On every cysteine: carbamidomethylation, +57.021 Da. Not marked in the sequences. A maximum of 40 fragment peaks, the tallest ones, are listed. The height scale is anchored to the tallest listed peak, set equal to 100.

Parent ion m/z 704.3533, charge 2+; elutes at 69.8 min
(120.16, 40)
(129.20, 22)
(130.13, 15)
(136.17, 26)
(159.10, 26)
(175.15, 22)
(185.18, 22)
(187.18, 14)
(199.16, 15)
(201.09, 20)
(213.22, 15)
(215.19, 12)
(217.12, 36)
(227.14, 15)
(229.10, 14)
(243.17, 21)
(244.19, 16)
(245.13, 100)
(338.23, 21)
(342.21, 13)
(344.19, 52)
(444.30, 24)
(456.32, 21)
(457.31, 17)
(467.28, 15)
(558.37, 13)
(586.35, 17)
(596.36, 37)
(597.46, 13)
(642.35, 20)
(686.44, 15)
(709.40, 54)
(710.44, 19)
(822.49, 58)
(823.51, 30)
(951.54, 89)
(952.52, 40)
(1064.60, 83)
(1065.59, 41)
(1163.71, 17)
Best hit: DEVLEILEEYR
Certainty: 99%
Theoretical neutral mass: 1406.6929 Da
Bonds covered: 9 of 10
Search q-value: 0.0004
Measured neutral mass: 1406.692 Da
Fragment matches: imm. Y 136.17 | y1 175.15 | a2 217.12 | b2-H2O 227.14 | b2 245.13 | y2 338.23 | b3 344.19 | b4 457.31 | y3 467.28 | b5 586.35 | y4 596.36 | y4 isotope 597.46 | y5 709.40 | y5 isotope 710.44 | y6 822.49 | y6 isotope 823.51 | y7 951.54 | y7 isotope 952.52 | y8 1064.60 | y8 isotope 1065.59 | y9 1163.71

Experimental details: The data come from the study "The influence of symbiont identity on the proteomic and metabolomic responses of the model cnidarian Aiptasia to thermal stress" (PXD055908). The sample analysed here came from Exaiptasia diaphana. The study asks how the identity of the dinoflagellate symbiont (native Breviolum minutum versus non-native Symbiodinium microadriaticum or Durusdinium trenchii) shapes the host proteome and metabolome response of the anemone Aiptasia to heat stress. Inoculated anemones were kept at control temperature or ramped to 32 °C, with 5 replicate jars per symbiont and temperature, and the host fraction was analysed. The sample: material: host tissue fraction (symbionts removed). enzyme=trypsin. Spectra from Orbitrap Fusion Lumos, fragmentation method HCD. Fragment tolerance: 0.5 m/z.